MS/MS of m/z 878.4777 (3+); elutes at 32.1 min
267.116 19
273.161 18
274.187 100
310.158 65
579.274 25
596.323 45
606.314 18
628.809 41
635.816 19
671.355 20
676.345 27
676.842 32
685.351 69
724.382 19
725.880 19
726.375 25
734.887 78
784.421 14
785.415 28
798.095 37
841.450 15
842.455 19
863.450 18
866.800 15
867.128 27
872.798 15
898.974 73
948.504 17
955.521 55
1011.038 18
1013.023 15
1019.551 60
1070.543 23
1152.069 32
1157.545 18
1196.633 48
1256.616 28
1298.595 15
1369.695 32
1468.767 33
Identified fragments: 273.161 y4++, 274.187 y2, 596.323 b3, 724.382 b4, 725.880 y12-H2O++, 726.375 y12-NH3++, 734.887 y12++, 785.415 y13++, 798.095 y18+++, 872.798 precursor-NH3+++, 898.974 y15++, 955.521 y16++, 1011.038 y17-NH3++, 1019.551 y17++, 1196.633 y18++, 1468.767 y12
Candidate: LQK[Biotin]QLNLTPEQLEVLDRDVR [about even, 40%]
Measured neutral mass: 2632.411 Da

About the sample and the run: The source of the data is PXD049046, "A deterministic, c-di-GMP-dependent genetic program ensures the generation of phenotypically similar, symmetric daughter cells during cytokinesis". Organism: Myxococcus xanthus. Recorded for this sample: material: cells; treatment: biotin 100 µM and cephalexin 35 µg/ml; time: 4 h; medium: 1% CTT liquid medium; extract: streptavidin enrichment of biotinylated proteins, on-bead tryptic digest. The protein sample was treated with trypsin for digestion. MS instrument: Orbitrap Exploris 480 | fragmentation: HCD.